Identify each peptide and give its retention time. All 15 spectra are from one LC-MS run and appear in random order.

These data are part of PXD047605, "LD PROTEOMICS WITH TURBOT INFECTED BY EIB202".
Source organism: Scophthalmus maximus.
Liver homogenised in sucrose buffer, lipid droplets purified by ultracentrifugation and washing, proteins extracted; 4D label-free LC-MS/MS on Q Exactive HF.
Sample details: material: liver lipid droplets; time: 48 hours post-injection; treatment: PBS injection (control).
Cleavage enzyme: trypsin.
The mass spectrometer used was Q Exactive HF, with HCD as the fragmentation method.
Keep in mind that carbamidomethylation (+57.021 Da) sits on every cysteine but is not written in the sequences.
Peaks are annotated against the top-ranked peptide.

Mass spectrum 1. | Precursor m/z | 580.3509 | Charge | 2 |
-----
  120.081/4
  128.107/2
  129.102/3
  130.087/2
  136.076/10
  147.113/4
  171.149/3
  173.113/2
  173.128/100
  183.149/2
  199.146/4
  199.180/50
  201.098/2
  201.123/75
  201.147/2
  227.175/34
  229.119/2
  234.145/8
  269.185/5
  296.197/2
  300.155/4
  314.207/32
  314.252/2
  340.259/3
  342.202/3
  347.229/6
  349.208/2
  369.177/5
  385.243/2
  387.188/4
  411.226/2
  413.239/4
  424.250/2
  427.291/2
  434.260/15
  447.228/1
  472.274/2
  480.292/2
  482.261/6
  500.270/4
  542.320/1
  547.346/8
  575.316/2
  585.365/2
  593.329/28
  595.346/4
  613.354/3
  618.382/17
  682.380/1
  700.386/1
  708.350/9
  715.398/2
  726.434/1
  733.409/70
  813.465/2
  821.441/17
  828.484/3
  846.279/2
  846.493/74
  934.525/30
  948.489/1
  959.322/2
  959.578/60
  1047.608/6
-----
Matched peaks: {"129.102": "y1-H2O", "130.087": "y1-NH3", "147.113": "y1", "173.128": "a2", "199.180": "int. LL-CO", "201.123": "b2", "227.175": "int. LL", "229.119": "int. LD", "234.145": "y2", "296.197": "b3-H2O", "300.155": "int. LDA", "314.207": "b3", "340.259": "int. LLL", "342.202": "int. LLD", "347.229": "y3", "385.243": "int. ALSL", "387.188": "int. DALS", "413.239": "int. LLDA", "427.291": "b4", "434.260": "y4", "480.292": "y9++", "542.320": "b5", "547.346": "y5", "585.365": "a6", "595.346": "b6-H2O", "613.354": "b6", "618.382": "y6", "715.398": "y7-H2O", "726.434": "b7", "733.409": "y7", "813.465": "b8", "828.484": "y8-H2O", "846.493": "y8", "959.578": "y9"}
Assignment: SLLLDALSLSK
Est. probability: 99%
RT (min): 67.4

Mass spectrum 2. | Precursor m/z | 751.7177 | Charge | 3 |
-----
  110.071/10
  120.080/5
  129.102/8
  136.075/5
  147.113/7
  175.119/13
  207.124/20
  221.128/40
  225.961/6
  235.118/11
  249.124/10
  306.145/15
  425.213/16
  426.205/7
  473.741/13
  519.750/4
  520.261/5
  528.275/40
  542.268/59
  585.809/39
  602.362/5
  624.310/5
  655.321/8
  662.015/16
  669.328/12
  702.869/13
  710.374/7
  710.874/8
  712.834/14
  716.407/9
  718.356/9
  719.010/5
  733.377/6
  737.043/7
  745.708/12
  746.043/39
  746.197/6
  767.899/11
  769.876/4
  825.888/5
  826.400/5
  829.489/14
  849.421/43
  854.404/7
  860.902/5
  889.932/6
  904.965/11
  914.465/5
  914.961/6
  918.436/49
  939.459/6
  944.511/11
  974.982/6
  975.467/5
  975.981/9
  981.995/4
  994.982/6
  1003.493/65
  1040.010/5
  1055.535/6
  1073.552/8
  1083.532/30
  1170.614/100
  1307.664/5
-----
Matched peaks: {"110.071": "imm. H", "175.119": "y1", "207.124": "int. PH-CO", "235.118": "int. PH", "425.213": "b8++", "426.205": "b4", "473.741": "b9++", "528.275": "y9-H2O++", "542.268": "b10++", "585.809": "y10++", "602.362": "y5", "624.310": "b6", "655.321": "b12++", "662.015": "y17+++", "702.869": "y12++", "712.834": "b13++", "716.407": "y6", "745.708": "precursor-H2O+++", "746.043": "precursor-NH3+++", "826.400": "b15++", "829.489": "y7", "849.421": "b8", "860.902": "b16-H2O++", "914.465": "y16++", "914.961": "y16++ isotope", "944.511": "y8", "975.981": "b18++", "1040.010": "b19++", "1055.535": "y9-H2O", "1073.552": "y9", "1083.532": "b10", "1170.614": "y10", "1307.664": "y11"}
Assignment: GPDRPTPQPHPEDLNSLVQR
Est. probability: 99%
RT (min): 25.1

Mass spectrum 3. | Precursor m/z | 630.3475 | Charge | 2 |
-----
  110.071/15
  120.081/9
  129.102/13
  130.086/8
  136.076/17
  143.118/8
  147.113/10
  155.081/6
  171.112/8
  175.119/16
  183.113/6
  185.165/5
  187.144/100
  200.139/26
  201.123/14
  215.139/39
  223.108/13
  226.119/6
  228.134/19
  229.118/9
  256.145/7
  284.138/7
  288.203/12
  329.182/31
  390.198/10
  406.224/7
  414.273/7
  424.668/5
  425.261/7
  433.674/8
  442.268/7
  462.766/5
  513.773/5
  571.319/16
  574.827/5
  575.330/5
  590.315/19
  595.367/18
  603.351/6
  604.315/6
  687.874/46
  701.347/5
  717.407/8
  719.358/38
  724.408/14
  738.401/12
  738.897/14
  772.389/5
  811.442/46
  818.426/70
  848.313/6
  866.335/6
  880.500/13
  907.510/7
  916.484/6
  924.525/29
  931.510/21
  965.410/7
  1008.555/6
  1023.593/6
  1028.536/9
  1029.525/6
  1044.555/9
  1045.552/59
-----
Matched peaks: {"129.102": "y1-H2O", "130.086": "y1-NH3", "147.113": "y1", "183.113": "int. SL-H2O", "187.144": "a2", "201.123": "int. SL", "215.139": "b2", "229.118": "int. VE", "329.182": "b3", "390.198": "y3", "414.273": "a4", "442.268": "b4", "590.315": "y5", "701.347": "y6-H2O", "719.358": "y6", "818.426": "y7", "931.510": "y8", "1045.552": "y9"}
Assignment: TLNIVESLNEK
Est. probability: 99%
Probable second peptide in the scan: IGGM[+15.9949]QM[+15.9949]DTVLSEGLHLR/3 at m/z 630.31, with b2 171.112, y1 175.119, b3 228.134, y2 288.203, y3 425.261, y5 595.367, y6 724.408, y7 811.442, b8 866.335, y8 924.525, b9 965.410, y9 1023.593
RT (min): 39.5

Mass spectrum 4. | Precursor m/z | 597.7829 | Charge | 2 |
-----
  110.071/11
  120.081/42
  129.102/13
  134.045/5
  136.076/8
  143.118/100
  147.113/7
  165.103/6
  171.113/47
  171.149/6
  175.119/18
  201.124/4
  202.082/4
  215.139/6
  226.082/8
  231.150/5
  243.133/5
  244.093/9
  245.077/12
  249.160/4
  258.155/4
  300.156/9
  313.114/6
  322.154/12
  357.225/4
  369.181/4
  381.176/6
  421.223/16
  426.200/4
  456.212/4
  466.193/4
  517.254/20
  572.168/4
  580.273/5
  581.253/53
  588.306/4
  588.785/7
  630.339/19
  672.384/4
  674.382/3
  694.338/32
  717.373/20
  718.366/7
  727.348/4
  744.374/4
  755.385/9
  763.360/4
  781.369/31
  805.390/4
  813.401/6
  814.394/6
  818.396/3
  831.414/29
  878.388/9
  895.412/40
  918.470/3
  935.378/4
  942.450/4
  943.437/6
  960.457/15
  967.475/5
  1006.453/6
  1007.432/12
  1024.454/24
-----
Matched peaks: {"143.118": "a2", "171.113": "b2", "175.119": "y1", "201.124": "int. SL", "202.082": "int. NS", "215.139": "int. LE-CO", "226.082": "int. EN-H2O", "243.133": "int. LE", "244.093": "int. EN", "258.155": "y2-CH4SO", "300.156": "b3", "322.154": "y2", "357.225": "y3-CH4SO", "421.223": "y3", "517.254": "y4-CH4SO", "581.253": "y4", "630.339": "y5-CH4SO", "694.338": "y5", "717.373": "y6-CH4SO", "763.360": "y6-H2O", "781.369": "y6", "831.414": "y7-CH4SO", "878.388": "y7-NH3", "895.412": "y7", "960.457": "y8-CH4SO", "1006.453": "y8-H2O", "1007.432": "y8-NH3", "1024.454": "y8"}
Assignment: GLENSLCVM[+15.9949]R
Est. probability: 99%
RT (min): 21.0

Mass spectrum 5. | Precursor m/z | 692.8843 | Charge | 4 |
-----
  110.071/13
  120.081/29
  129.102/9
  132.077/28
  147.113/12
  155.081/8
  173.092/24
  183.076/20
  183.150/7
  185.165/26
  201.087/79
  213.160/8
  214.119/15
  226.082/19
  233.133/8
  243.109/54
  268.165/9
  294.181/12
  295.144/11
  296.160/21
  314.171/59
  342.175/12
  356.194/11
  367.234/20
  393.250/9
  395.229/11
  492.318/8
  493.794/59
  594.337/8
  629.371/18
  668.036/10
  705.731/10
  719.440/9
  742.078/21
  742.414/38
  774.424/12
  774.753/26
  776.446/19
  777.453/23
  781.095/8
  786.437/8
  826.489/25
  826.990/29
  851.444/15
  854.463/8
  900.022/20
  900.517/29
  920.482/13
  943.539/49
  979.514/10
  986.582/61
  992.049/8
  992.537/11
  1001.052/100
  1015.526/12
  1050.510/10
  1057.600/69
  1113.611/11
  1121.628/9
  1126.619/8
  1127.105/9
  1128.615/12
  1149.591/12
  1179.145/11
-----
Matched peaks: {"110.071": "imm. H", "120.081": "imm. F", "129.102": "y1-H2O", "147.113": "y1", "173.092": "a2", "183.076": "b2-H2O", "185.165": "int. LV-CO", "201.087": "b2", "213.160": "int. LV", "214.119": "int. VN", "243.109": "int. NQ", "294.181": "y2", "296.160": "b3-H2O", "314.171": "b3", "342.175": "int. VNQ", "356.194": "int. NQL", "393.250": "y3", "395.229": "b4-H2O", "492.318": "y4", "493.794": "y8++", "594.337": "int. PLFHV", "629.371": "y5", "719.440": "y12++", "776.446": "y6", "826.489": "y14++", "826.990": "y14++ isotope", "900.022": "y15++", "900.517": "y15++ isotope", "943.539": "y16++", "986.582": "y8", "992.049": "y17-H2O++", "992.537": "y17-NH3++", "1001.052": "y17++", "1057.600": "y18++", "1121.628": "y19++"}
Assignment: EALVNQLDSFVDRPVVPLFHVVFK
Est. probability: 99%
RT (min): 80.1

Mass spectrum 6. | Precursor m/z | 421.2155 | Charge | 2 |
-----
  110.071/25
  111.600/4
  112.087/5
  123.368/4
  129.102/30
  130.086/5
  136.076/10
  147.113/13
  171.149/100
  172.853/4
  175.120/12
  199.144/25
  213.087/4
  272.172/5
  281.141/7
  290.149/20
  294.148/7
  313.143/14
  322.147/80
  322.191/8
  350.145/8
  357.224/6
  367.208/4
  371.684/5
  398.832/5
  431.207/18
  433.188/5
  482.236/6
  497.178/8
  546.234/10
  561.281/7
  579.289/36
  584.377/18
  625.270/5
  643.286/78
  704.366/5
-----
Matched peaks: {"110.071": "imm. H", "129.102": "y1-H2O", "130.086": "y1-NH3", "147.113": "y1", "171.149": "a2", "199.144": "b2", "213.087": "int. PD", "290.149": "y5-CH4SO++", "294.148": "y2", "313.143": "y5-H2O++", "322.147": "y5++", "350.145": "int. PDH", "367.208": "y3-CH4SO", "371.684": "y6++", "431.207": "y3", "482.236": "y4-CH4SO", "497.178": "int. PDHM[+15.9949]", "546.234": "y4", "579.289": "y5-CH4SO", "625.270": "y5-H2O", "643.286": "y5"}
Assignment: VVPDHM[+15.9949]K
Est. probability: 99%
RT (min): 1.9

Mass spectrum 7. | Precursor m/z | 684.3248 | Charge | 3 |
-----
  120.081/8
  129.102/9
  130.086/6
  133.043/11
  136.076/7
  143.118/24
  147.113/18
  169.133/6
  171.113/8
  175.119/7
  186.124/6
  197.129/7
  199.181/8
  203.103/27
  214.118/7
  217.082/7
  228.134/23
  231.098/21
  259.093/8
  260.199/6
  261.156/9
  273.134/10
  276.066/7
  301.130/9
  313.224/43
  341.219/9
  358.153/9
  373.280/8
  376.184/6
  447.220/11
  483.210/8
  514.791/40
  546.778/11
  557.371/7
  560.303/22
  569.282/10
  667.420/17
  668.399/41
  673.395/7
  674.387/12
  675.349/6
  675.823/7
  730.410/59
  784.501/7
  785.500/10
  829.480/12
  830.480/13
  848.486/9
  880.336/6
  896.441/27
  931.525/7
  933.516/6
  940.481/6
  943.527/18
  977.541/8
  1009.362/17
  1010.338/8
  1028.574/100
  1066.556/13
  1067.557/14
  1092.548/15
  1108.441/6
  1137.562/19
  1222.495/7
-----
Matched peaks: {"129.102": "y1-H2O", "130.086": "y1-NH3", "147.113": "y1", "186.124": "y2-H2O", "261.156": "y3", "376.184": "y4", "447.220": "y5", "560.303": "y6", "673.395": "y7", "730.410": "y8", "829.480": "y9", "880.336": "b9", "943.527": "y10", "1108.441": "b11", "1222.495": "b12"}
Assignment: SM[+15.9949]GLSDSGEEVNVGILADGGK
Est. probability: 99%
Probable second peptide in the scan: LGGIPTGVVAVETR/2 at m/z 684.90, with b2 171.113, y1 175.119, b3 228.134, b4 341.219, y6 674.387, y8 830.480, y9 931.525, y10 1028.574
RT (min): 44.2

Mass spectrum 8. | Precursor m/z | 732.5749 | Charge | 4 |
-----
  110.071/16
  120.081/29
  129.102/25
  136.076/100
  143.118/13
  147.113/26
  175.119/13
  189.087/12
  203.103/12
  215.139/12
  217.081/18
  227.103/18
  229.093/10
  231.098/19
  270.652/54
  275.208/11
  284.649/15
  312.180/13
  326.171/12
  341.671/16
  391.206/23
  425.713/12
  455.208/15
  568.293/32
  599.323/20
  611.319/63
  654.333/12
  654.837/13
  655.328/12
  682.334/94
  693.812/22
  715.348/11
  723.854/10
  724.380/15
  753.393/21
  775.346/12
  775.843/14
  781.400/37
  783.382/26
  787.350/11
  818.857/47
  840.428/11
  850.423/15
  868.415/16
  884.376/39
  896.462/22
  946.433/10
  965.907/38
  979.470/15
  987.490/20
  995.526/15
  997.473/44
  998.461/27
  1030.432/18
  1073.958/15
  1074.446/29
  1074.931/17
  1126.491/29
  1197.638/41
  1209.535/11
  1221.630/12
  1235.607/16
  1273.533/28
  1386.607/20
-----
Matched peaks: {"110.071": "imm. H", "129.102": "y1-H2O", "136.076": "imm. Y", "147.113": "y1", "189.087": "int. SE-CO", "217.081": "int. SE", "275.208": "y2", "284.649": "b5++", "341.671": "b6++", "391.206": "b7++", "425.713": "b8-H2O++", "455.208": "b4", "568.293": "b5", "682.334": "b6", "693.812": "y11++", "775.346": "y12++", "775.843": "y12++ isotope", "781.400": "b7", "787.350": "y19+++", "818.857": "y13++", "850.423": "b8-H2O", "868.415": "y7", "884.376": "y14++", "979.470": "b9-H2O", "997.473": "b9", "1030.432": "b17++", "1073.958": "y17++", "1126.491": "y9", "1209.535": "y10-CH4SO", "1273.533": "y10", "1386.607": "y11"}
Assignment: HIM[+15.9949]GINVSEYMSYLM[+15.9949]EEDEDAYKK
Est. probability: 99%
RT (min): 56.9

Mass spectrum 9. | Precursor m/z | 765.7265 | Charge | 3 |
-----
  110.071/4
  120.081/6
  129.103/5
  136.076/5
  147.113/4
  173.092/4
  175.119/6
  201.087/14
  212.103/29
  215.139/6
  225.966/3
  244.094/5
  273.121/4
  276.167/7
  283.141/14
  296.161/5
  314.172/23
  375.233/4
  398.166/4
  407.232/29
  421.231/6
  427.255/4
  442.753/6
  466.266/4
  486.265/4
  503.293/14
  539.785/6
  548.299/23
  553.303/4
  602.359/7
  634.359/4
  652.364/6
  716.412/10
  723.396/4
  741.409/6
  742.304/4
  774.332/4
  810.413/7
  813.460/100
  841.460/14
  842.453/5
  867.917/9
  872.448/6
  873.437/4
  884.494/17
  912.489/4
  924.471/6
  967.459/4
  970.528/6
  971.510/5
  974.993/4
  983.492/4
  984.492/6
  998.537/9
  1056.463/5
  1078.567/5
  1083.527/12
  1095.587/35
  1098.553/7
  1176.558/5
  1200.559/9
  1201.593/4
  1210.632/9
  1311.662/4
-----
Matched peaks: {"173.092": "a2", "175.119": "y1", "201.087": "b2", "212.103": "int. PN", "244.094": "int. NE", "276.167": "y2", "283.141": "int. PNA", "296.161": "b3-H2O", "314.172": "b3", "375.233": "y3", "398.166": "int. DPNA", "407.232": "y7++", "427.255": "b4", "442.753": "y8++", "466.266": "b5-H2O", "486.265": "y4-NH3", "503.293": "y4", "539.785": "y10-NH3++", "548.299": "y10++", "553.303": "b6-H2O", "602.359": "y5", "652.364": "b7-H2O", "716.412": "y6", "723.396": "b8-H2O", "741.409": "b8", "813.460": "y7", "884.494": "y8", "967.459": "b10-NH3", "984.492": "b10", "998.537": "y9", "1078.567": "y10-NH3", "1095.587": "y10", "1200.559": "b12", "1210.632": "y11", "1311.662": "y12"}
Assignment: EALLGSVANETDPNAPNVQVTR
Est. probability: 99%
RT (min): 42.8

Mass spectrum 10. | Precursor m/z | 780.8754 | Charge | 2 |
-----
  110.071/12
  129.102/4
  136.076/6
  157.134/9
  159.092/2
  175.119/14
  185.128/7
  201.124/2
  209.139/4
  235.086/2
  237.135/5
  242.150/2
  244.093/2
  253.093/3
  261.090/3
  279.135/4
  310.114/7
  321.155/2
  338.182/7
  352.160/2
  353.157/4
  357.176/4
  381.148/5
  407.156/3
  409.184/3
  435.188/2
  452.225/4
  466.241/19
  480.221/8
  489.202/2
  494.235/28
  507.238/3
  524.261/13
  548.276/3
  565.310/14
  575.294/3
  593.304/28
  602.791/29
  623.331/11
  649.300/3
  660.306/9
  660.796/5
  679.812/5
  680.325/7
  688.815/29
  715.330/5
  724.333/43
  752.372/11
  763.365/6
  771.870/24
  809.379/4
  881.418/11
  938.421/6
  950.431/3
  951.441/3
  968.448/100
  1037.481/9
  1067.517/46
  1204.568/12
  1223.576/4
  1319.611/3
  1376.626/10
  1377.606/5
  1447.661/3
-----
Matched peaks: {"110.071": "imm. H", "136.076": "imm. Y", "157.134": "a2", "159.092": "imm. W", "175.119": "y1", "185.128": "b2", "209.139": "int. HV-CO", "237.135": "int. HV", "242.150": "b3", "244.093": "int. AGD", "253.093": "int. DH", "310.114": "int. GDH", "321.155": "y2-NH3", "338.182": "y2", "352.160": "int. DHV", "357.176": "b4", "409.184": "int. GDHV", "466.241": "a5", "494.235": "b5", "507.238": "y3-NH3", "524.261": "y3", "565.310": "a6", "575.294": "b6-H2O", "593.304": "b6", "602.791": "y9++", "623.331": "y4", "660.306": "y10++", "679.812": "y11-H2O++", "688.815": "y11++", "715.330": "y12-H2O++", "724.333": "y12++", "752.372": "y5", "771.870": "precursor-H2O++", "809.379": "b8", "881.418": "y6", "938.421": "b9", "950.431": "y7-H2O", "951.441": "y7-H2O isotope", "968.448": "y7", "1037.481": "b10", "1067.517": "y8", "1204.568": "y9", "1223.576": "b11", "1319.611": "y10", "1376.626": "y11", "1447.661": "y12"}
Assignment: IAGDHVSEEVWYR
Est. probability: 99%
RT (min): 24.8

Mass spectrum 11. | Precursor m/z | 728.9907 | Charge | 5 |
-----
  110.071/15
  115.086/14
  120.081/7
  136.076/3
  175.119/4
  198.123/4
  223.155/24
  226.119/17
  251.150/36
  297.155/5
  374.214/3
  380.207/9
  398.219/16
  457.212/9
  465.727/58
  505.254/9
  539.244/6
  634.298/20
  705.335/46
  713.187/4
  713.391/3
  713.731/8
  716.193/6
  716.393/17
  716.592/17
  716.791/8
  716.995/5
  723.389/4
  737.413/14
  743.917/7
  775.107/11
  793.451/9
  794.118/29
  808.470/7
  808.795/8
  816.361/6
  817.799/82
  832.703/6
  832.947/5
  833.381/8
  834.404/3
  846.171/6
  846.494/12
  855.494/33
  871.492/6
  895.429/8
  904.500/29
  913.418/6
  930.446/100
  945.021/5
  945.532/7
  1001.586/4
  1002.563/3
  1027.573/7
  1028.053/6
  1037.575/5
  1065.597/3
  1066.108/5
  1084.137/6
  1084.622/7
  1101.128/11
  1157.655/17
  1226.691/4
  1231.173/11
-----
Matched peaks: {"110.071": "imm. H", "120.081": "imm. F", "175.119": "y1", "198.123": "int. PQ-CO", "223.155": "a2", "226.119": "int. PQ", "251.150": "b2", "297.155": "int. PQA", "374.214": "y3", "380.207": "b3-H2O", "398.219": "b3", "457.212": "y8-NH3++", "465.727": "y8++", "505.254": "y4", "539.244": "y9++", "634.298": "y5", "705.335": "y6", "713.731": "b19+++", "716.193": "precursor-CH4SO^5", "716.393": "precursor-CH4SO^5 isotope", "716.592": "precursor-CH4SO^5 2nd isotope", "716.791": "precursor-CH4SO^5 3rd isotope", "737.413": "b20+++", "743.917": "b13++", "775.107": "b21+++", "793.451": "b14++", "794.118": "b22+++", "816.361": "y7-NH3", "817.799": "b23+++", "855.494": "b24+++", "871.492": "b16++", "904.500": "b25+++", "913.418": "y8-NH3", "930.446": "y8", "945.021": "b17++", "945.532": "b17++ isotope"}
Assignment: HIFPPNLERPTLAVVGFIHALGAIM[+15.9949]PQAEMQAR
Est. probability: 99%
RT (min): 81.2

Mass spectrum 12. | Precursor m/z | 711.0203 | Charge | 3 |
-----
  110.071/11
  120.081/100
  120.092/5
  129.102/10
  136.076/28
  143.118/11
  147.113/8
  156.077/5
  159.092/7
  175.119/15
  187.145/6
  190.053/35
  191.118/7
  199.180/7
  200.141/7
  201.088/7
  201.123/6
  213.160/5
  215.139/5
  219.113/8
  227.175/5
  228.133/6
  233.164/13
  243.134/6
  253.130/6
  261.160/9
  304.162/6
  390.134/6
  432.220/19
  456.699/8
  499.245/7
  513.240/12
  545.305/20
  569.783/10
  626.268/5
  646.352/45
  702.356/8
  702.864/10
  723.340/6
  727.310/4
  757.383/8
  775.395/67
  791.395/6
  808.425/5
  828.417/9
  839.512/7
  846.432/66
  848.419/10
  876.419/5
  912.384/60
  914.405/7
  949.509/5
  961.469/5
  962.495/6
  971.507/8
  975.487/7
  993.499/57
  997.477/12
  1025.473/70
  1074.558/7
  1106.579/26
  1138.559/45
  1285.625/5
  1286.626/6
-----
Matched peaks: {"110.071": "imm. H", "120.081": "imm. F", "175.119": "y1", "187.145": "int. TL-CO", "190.053": "b1", "191.118": "int. FA-CO", "199.180": "int. IL-CO", "201.088": "int. EA", "215.139": "int. TL", "219.113": "int. FA", "227.175": "int. IL", "233.164": "int. LF-CO", "261.160": "int. LF", "304.162": "y2", "390.134": "b3", "432.220": "y3", "456.699": "b8++", "513.240": "b9++", "545.305": "y4", "569.783": "b10++", "646.352": "y5", "727.310": "b6", "757.383": "y6-H2O", "775.395": "y6", "828.417": "y7-H2O", "846.432": "y7", "912.384": "b8", "961.469": "b9-CH4SO", "962.495": "y17-H2O++", "971.507": "y17++", "975.487": "y8-H2O", "993.499": "y8", "997.477": "a9", "1025.473": "b9", "1074.558": "b10-CH4SO", "1106.579": "y9", "1138.559": "b10", "1285.625": "b11", "1286.626": "b11 isotope"}
Assignment: [+42.0106]-M[+15.9949]EAVHTQGILFAETLQER
Est. probability: 99%
RT (min): 58.2

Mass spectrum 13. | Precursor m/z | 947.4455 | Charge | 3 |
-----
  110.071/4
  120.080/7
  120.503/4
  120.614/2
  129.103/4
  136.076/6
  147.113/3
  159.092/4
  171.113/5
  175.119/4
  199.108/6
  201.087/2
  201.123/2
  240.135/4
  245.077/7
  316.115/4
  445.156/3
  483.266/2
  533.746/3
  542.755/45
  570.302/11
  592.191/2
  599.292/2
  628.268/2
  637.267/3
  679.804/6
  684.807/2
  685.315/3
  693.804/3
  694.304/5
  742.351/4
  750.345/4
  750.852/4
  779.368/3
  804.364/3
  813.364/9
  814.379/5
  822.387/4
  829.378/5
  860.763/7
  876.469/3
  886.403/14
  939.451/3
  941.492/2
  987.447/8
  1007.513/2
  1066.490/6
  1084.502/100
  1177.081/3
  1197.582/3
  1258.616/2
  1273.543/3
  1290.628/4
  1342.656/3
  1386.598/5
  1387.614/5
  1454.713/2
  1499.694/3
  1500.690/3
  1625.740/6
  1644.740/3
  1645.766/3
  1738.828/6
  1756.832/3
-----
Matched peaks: {"110.071": "imm. H", "159.092": "imm. W", "171.113": "int. LG", "175.119": "y1", "199.108": "int. PT", "201.087": "int. EA", "201.123": "int. SI", "245.077": "b2", "316.115": "b3", "445.156": "b4", "483.266": "y5", "533.746": "y12-H2O++", "542.755": "y12++", "570.302": "y6", "592.191": "b5", "599.292": "y13++", "637.267": "b11++", "684.807": "b12-H2O++", "685.315": "y7", "693.804": "b12++", "694.304": "b12++ isotope", "742.351": "y8", "750.345": "b13++", "750.852": "b13++ isotope", "813.364": "b15-H2O++", "829.378": "y9", "886.403": "y10", "987.447": "y11", "1066.490": "y12-H2O", "1084.502": "y12", "1197.582": "y13", "1386.598": "b12", "1387.614": "b12 isotope", "1454.713": "y16", "1499.694": "b13", "1500.690": "b13 isotope", "1625.740": "b15-H2O", "1738.828": "b16-H2O", "1756.832": "b16"}
Assignment: DEAEM[+15.9949]SAWIHSILGSIPTGSGDSPGGPR
Est. probability: 99%
RT (min): 73.6

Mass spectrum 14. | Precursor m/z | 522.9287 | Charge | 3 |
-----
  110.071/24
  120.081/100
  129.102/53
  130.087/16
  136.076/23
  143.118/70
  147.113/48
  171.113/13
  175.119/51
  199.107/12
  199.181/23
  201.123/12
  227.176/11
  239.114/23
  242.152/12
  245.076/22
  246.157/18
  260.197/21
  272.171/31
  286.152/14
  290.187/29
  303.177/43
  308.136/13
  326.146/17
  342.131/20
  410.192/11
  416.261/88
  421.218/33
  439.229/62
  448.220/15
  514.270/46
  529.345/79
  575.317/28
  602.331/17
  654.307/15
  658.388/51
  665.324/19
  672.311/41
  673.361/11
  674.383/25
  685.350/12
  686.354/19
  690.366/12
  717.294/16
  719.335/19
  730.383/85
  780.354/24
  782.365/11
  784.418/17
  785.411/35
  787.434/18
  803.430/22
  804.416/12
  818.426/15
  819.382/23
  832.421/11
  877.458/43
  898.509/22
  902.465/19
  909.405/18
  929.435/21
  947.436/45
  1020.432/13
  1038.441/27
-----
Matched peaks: {"110.071": "imm. H", "175.119": "y1", "239.114": "b2", "286.152": "y2-NH3", "303.177": "y2", "308.136": "b3-H2O", "326.146": "b3", "342.131": "int. PED", "416.261": "y3", "421.218": "b4-H2O", "439.229": "b4", "529.345": "y4", "658.388": "y5", "665.324": "b6", "780.354": "b7", "787.434": "y6", "902.465": "y7", "909.405": "b8", "1020.432": "b9-H2O", "1038.441": "b9"}
Assignment: THSLPEDEELLQR
Est. probability: 99%
RT (min): 22.7

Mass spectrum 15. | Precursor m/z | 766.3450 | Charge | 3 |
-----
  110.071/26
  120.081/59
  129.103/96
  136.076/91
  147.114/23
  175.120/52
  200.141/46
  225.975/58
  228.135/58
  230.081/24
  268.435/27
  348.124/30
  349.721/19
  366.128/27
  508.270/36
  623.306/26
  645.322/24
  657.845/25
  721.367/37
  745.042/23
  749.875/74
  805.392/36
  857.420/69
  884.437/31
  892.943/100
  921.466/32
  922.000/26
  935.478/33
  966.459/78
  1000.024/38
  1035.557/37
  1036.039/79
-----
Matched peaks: {"110.071": "imm. H", "120.081": "imm. F", "136.076": "imm. Y", "175.120": "y1", "348.124": "b3-H2O", "366.128": "b3", "508.270": "y3", "623.306": "y4", "721.367": "y11++", "749.875": "y12++", "805.392": "y13-NH3++", "857.420": "y14++", "884.437": "y15-NH3++", "892.943": "y15++", "966.459": "y7"}
Assignment: DSYM[+15.9949]ASQGPLQHTIEDFWR
Est. probability: 99%
RT (min): 62.4